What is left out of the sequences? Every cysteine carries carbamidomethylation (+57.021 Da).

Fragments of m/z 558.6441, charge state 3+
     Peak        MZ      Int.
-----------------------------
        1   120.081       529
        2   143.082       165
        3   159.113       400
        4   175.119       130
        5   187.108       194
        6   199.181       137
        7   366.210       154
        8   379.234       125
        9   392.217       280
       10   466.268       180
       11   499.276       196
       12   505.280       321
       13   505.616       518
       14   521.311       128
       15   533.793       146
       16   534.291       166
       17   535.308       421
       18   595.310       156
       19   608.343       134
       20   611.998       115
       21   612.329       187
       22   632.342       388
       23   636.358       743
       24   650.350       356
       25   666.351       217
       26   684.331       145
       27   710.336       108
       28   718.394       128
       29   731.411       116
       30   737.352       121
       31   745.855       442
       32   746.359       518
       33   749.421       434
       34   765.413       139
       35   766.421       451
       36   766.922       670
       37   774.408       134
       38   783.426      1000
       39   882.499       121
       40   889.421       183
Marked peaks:
y5 535.308
y6 636.358
y7 783.426
y7(2+) 392.217
y8 882.499
y10(2+) 533.793
y15(2+) 766.421
b2 143.082
b6 521.311
b7 608.343
y7-H2O 765.413
b9-H2O 774.408
int(APPL) 379.234
int(PPLAS) 466.268
immonium F 120.081
y10(2+) isotope 534.291
y15(2+) isotope 766.922
Peptide: AAPPLASPSVFTSTLSK [90%]
PTMs: none
Elemental formula: C76H124N18O24
Precursor mass error: +4.1 ppm
Bond coverage: 7 of 16
Protein's organism: Homo sapiens
Precursor neutral mass: 1672.910 Da

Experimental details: The sample derives from Homo sapiens. Fragmentation | HCD.